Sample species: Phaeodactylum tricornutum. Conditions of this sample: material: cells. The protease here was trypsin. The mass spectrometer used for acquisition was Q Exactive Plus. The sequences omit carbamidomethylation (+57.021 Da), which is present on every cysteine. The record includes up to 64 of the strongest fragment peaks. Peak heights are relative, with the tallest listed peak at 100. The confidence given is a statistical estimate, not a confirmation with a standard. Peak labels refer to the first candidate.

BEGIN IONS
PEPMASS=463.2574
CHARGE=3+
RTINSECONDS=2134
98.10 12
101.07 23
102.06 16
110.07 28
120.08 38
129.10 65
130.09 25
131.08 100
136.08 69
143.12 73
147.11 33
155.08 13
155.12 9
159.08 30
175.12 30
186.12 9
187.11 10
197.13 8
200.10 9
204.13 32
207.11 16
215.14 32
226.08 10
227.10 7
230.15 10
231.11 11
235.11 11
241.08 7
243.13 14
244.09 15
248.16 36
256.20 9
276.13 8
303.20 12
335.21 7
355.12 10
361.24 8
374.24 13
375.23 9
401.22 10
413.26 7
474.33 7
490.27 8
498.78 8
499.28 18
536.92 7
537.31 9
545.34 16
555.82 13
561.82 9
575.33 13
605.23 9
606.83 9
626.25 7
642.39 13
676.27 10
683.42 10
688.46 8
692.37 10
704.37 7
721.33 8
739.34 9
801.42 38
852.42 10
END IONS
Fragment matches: y1+ 147.11; y2+ 248.16; y3+ 361.24; y4+ 474.33; y6+ 688.46; y7++ 413.26; b2+ 159.08; y1-H2O+ 129.10; y1-NH3+ 130.09; y2-H2O+ 230.15; y10-NH3++ 606.83; a2+ 131.08; immonium Q 101.07; immonium E 102.06; immonium H 110.07; immonium F 120.08
Interpretation: SAQFEHTLLITK (confident, 99%)
Molecular formula: C63H102N16O19; Intensity explained: 39%; Bonds covered: 7 of 11; Organism: Phaeodactylum tricornutum; Residues the ladder does not order: S1-A2, Q3-E5, T7-L8